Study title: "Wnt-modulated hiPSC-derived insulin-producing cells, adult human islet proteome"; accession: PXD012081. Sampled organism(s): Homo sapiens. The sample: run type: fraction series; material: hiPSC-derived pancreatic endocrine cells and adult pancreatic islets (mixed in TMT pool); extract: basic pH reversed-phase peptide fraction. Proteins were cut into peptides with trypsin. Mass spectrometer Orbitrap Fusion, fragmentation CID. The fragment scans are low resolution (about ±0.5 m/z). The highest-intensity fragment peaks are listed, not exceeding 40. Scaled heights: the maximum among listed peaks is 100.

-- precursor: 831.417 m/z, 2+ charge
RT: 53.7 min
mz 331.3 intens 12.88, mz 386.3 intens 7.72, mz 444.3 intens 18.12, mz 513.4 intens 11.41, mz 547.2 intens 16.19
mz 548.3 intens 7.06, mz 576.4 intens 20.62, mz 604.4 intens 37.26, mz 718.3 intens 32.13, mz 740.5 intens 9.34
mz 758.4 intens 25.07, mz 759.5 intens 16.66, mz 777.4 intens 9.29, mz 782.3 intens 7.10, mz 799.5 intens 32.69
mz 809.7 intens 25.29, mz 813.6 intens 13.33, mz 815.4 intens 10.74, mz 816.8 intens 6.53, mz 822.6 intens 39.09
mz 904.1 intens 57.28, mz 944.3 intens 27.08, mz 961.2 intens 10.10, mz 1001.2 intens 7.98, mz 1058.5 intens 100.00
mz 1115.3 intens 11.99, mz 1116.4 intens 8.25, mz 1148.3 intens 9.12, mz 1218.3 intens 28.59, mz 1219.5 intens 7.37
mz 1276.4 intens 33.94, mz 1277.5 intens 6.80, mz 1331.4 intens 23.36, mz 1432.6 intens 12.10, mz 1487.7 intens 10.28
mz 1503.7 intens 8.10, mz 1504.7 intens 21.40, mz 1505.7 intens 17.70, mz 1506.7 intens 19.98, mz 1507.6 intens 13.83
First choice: (tmt)-TLC(cam)PGGEGFQPNR - 99%
Mods: a TMT 6/10/11-plex tag on the N-terminus and carbamidomethylation on C3
Bonds covered: 11 of 12
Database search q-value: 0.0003
From protein: Fibrillin-3 (FBN3, Q75N90)
Precursor neutral mass: 1660.819 Da
Peaks accounted for: 331.3 = b1, 386.3 = y3, 444.3 = b2, 576.4 = a3, 604.4 = b3, 718.3 = y6, 740.5 = b5-H2O, 758.4 = b5, 815.4 = b6, 822.6 = p-H2O(2+), 904.1 = y8, 944.3 = b7 or y9-NH3, 961.2 = y9, 1001.2 = b8, 1058.5 = y10, 1148.3 = b9, 1218.3 = y11, 1219.5 = y11 isotope, 1276.4 = b10, 1277.5 = b10 isotope, 1331.4 = y12, 1487.7 = b12